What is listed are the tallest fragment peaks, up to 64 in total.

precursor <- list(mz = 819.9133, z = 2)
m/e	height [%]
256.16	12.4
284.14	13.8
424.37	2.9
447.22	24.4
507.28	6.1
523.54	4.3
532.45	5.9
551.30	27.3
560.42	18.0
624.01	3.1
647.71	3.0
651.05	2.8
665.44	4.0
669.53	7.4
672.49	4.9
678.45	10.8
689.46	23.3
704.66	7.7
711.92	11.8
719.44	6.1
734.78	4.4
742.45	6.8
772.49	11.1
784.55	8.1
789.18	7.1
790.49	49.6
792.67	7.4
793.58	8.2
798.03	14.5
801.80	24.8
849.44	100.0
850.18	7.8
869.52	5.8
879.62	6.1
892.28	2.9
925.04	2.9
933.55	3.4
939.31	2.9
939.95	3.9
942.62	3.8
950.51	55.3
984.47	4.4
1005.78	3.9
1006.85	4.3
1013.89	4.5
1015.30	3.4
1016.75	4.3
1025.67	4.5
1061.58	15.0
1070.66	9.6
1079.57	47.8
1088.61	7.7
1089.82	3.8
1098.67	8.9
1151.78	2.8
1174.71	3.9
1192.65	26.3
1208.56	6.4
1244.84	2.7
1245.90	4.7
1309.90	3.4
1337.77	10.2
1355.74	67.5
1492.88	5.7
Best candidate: (cam)-LIYIETPSNPC(cam)FK (0.70)
Fragment assignments: a2 (256.16); b2 (284.14); b3 (447.22); a4 (532.45); y4 (551.30); b4 (560.42); y5 (665.44); y11++ (678.45); b5 (689.46); b6-H2O (772.49); b6 (790.49); y7 (849.44); b7-H2O (869.52); y8-NH3 (933.55); y8 (950.51); y9-H2O (1061.58); b9-H2O (1070.66); y9 (1079.57); b9 (1088.61); y10-H2O (1174.71); y10 (1192.65); y11-H2O (1337.77); y11 (1355.74); b12 (1492.88)

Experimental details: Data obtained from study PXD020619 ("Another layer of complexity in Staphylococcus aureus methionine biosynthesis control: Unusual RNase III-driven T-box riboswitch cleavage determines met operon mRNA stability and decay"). Derived from Staphylococcus aureus subsp. aureus str. Newman. Glass-bead lysis, TCEP reduction, iodoacetamide alkylation, tryptic in-solution digest, C18 ZipTip desalting; nanoLC (20 cm C18, 180 min acetonitrile gradient) on Orbitrap Elite/Velos Pro, full scan at 60,000 resolution, top-20 CID MS/MS in ion trap. Sample details: strain: Newman; material: cells; medium: chemically defined medium without methionine; treatment: methionine addition after methionine deprivation; dose: 10 mM methionine. The protein sample was treated with trypsin for digestion. MS2 resolution: low (0.5 m/z tolerance).